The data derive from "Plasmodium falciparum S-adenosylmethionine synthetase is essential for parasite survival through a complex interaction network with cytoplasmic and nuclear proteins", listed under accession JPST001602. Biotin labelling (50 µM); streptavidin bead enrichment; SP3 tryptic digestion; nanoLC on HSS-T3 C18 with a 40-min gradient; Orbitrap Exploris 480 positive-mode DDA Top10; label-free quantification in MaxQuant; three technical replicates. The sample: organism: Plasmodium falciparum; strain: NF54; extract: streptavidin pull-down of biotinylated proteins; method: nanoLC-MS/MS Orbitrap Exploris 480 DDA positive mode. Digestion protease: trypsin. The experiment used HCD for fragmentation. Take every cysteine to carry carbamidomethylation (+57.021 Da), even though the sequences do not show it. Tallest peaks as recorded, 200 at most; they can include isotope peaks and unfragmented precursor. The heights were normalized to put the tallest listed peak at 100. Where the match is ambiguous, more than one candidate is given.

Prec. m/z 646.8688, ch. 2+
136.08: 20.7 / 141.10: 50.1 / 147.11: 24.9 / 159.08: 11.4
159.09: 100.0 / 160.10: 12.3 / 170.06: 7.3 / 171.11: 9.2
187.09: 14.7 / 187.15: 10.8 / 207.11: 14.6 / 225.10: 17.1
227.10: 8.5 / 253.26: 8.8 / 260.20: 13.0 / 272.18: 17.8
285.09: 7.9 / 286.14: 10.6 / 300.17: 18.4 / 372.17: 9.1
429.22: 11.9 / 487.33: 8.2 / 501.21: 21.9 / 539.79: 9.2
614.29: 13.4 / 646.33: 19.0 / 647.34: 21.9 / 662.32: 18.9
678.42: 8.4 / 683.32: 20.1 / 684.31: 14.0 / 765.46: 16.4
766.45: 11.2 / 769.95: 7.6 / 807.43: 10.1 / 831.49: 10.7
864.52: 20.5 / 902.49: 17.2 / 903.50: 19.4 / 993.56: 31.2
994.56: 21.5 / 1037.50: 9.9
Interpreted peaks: 147.11 -> y1, 260.20 -> y2, 678.42 -> y6, 765.46 -> y7, 864.52 -> y8, 993.56 -> y9, 300.17 -> b2, 429.22 -> b3, 272.18 -> a2, 159.08 -> int(TG), 159.09 -> imm. W, 160.10 -> imm. W isotope, 994.56 -> y9 isotope
Peptide candidates:
1. IWEVSTGFLLK	confident, 99%
Modifications: none; Molecular formula: C63H97N13O16; Precursor error: +4.2 ppm; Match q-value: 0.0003